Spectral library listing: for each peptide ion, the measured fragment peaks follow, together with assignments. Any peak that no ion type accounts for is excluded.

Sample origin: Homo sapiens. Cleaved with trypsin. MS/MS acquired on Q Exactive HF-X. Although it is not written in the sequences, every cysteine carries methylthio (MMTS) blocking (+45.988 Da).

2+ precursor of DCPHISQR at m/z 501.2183
{"mz": 101.071, "i": 301} = Q immonium
{"mz": 110.072, "i": 854} = H immonium
{"mz": 175.119, "i": 365} = y1
{"mz": 237.036, "i": 255} = a2
{"mz": 320.680, "i": 514} = y5^2+
{"mz": 369.206, "i": 437} = y6^2+
{"mz": 390.210, "i": 548} = y3
{"mz": 503.293, "i": 999} = y4
{"mz": 640.355, "i": 606} = y5
{"mz": 737.403, "i": 377} = y6
Certainty: 0.98

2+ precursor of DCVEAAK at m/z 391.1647
{"mz": 102.055, "i": 170} = E immonium
{"mz": 129.102, "i": 758} = y1-H2O
{"mz": 130.086, "i": 472} = y1-NH3
{"mz": 147.113, "i": 555} = y1
{"mz": 201.123, "i": 999} = y2-NH3
{"mz": 218.150, "i": 178} = y2
{"mz": 237.036, "i": 246} = a2
{"mz": 289.187, "i": 108} = y3
{"mz": 400.219, "i": 88} = y4-H2O
Certainty: 0.90

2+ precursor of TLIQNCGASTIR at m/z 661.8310
{"mz": 175.119, "i": 119} = y1
{"mz": 187.143, "i": 573} = a2
{"mz": 215.139, "i": 999} = b2
{"mz": 242.149, "i": 205} = internal-IQ
{"mz": 328.221, "i": 155} = b3
{"mz": 476.283, "i": 198} = y4
{"mz": 489.219, "i": 163} = y9-H2O^2+
{"mz": 498.225, "i": 111} = y9^2+
{"mz": 554.767, "i": 134} = y10^2+
{"mz": 604.340, "i": 317} = y6
{"mz": 753.336, "i": 284} = y7
{"mz": 867.382, "i": 884} = y8
{"mz": 978.414, "i": 149} = y9-NH3
{"mz": 995.434, "i": 902} = y9
{"mz": 1108.520, "i": 423} = y10
Certainty: 0.99

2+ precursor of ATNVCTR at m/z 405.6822
{"mz": 112.087, "i": 157} = R-NH3 immonium
{"mz": 145.097, "i": 148} = a2
{"mz": 155.081, "i": 113} = b2-H2O
{"mz": 158.091, "i": 275} = y1-NH3
{"mz": 175.119, "i": 999} = y1
{"mz": 276.168, "i": 107} = y2
{"mz": 425.163, "i": 142} = y3
{"mz": 638.275, "i": 99} = y5
Certainty: 0.95

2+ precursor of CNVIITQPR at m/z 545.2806
{"mz": 175.118, "i": 486} = y1
{"mz": 264.047, "i": 999} = b2
{"mz": 614.361, "i": 932} = y5
{"mz": 727.447, "i": 754} = y6
Certainty: 0.99